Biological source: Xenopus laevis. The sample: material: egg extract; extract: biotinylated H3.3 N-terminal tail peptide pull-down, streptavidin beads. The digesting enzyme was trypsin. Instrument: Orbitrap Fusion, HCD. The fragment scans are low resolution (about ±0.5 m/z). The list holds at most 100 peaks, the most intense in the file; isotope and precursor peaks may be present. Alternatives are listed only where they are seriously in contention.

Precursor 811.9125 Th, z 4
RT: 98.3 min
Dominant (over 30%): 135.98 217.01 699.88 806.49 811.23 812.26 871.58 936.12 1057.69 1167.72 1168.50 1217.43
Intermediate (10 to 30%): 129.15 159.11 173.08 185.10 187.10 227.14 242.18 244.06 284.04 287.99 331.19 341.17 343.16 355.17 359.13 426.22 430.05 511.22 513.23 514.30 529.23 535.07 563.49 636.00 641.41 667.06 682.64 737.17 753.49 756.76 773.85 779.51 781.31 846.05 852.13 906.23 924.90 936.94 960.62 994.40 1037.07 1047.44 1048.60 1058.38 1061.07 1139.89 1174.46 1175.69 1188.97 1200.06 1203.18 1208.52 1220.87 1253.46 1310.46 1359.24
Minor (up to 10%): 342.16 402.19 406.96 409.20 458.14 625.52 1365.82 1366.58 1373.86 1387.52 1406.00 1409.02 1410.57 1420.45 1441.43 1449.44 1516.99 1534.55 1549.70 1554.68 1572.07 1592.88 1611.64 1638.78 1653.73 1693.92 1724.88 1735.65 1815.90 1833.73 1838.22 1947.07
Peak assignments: immonium Y (135.98), immonium W (159.11), b2 (217.01), b3 (287.99), y2 (331.19), b4-H2O (341.17), b4 (359.13), a5 (430.05), b5 (458.14), b6-H2O (511.22), b6 (529.23), y11^2+ (636.00), y12^2+ (699.88), y14^2+ (806.49), y15^2+ (871.58), y23^3+ (906.23), y16^2+ (936.12), y18^2+ (1057.69), y20^2+ (1167.72), y21^2+ (1217.43), y22^2+ (1310.46), y15-NH3 (1724.88)
Candidate: SEAAVAPWVGYNEEETIQQQILALSADRR [99%]
Formula: C141H222N40O48 | Error: +1.5 ppm | Neutral mass: 3243.621 Da | Stretches of unproven order: S1-E2, G10-Y11, N12-E13, T16-I17, Q19-D27